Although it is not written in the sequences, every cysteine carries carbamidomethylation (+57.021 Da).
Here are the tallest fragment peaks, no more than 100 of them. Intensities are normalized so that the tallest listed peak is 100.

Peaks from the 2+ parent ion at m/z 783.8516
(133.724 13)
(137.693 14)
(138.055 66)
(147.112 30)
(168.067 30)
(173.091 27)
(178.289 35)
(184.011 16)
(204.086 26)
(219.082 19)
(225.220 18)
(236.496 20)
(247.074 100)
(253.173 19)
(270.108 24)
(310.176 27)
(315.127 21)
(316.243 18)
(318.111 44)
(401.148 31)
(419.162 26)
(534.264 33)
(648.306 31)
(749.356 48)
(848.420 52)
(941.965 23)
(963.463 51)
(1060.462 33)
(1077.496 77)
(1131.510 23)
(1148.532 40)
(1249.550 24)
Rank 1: MDATANDVTNSHYK
Confidence: confident
Modified residues: none; Elemental formula: C64H99N19O25S; Theoretical neutral mass: 1565.6780 Da; Mass error: +6.8 ppm; Share of listed intensity explained: 65%; Bonds covered: 11 of 13; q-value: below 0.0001; Protein: Protein disulfide-isomerase A4 (PDIA4, A0A6J2BJE6); Residues: 578-591; Observed mass: 1565.689 Da
Assigned peaks: 147.11: y_1, 310.18: y_2, 534.26: y_4, 648.31: y_5, 749.36: y_6, 848.42: y_7, 963.46: y_8, 1077.50: y_9, 1148.53: y_10, 247.07: b_2, 318.11: b_3, 419.16: b_4, 1060.46: y_9-NH3, 1131.51: y_10-NH3, 401.15: b_4-H2O, 219.08: a_2, 173.09: AT internal

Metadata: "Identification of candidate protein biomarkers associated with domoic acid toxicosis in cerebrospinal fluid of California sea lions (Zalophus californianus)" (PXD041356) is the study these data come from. Biological source: Zalophus californianus. Experimental condition: material: cerebrospinal fluid; setting: stranded animals in rehabilitation, collected post-mortem. Protein digestion was performed with trypsin. These spectra were measured on Orbitrap Fusion Lumos.